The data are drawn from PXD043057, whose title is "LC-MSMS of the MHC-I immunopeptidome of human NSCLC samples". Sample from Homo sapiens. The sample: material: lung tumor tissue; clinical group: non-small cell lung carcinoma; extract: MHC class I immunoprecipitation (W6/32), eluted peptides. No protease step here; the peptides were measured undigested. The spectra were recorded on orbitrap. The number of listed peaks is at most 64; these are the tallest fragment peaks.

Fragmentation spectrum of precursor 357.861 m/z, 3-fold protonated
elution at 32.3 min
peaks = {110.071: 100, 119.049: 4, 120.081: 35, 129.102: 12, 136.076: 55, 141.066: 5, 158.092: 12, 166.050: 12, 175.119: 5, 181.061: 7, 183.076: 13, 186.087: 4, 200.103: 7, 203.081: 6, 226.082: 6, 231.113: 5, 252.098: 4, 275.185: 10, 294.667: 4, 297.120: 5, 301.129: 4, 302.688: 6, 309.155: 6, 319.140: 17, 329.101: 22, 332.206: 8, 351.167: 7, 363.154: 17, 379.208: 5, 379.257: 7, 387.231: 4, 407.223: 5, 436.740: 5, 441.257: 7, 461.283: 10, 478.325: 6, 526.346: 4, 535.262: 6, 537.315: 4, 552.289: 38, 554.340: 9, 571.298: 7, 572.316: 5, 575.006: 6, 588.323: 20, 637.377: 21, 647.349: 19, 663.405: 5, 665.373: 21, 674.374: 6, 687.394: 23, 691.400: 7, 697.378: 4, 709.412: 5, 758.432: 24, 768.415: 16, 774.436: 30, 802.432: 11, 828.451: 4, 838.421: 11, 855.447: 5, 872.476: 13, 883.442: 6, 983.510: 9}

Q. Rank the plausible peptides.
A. AQNAVRLHY
Assignment confidence: firm

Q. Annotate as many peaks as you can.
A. 110.071: immonium H; 136.076: immonium Y; 183.076: b2-NH3; 200.103: b2; 294.667: y4++; 297.120: b3-NH3; 301.129: y2-H2O; 319.140: y2; 436.740: y7++; 441.257: int. NAVR; 571.298: y4-NH3; 588.323: y4; 687.394: y5; 758.432: y6; 855.447: y7-NH3; 872.476: y7; 983.510: y8-NH3

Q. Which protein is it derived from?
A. Catenin beta-1 (CTNNB1, P35222), residues 481 to 489.

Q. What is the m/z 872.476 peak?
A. The m/z 872.476 peak is y7, meaning the last 7 residues (NAVRLHY), charge 1+.

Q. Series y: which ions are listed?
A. y2, y4, y5, y6 and y7.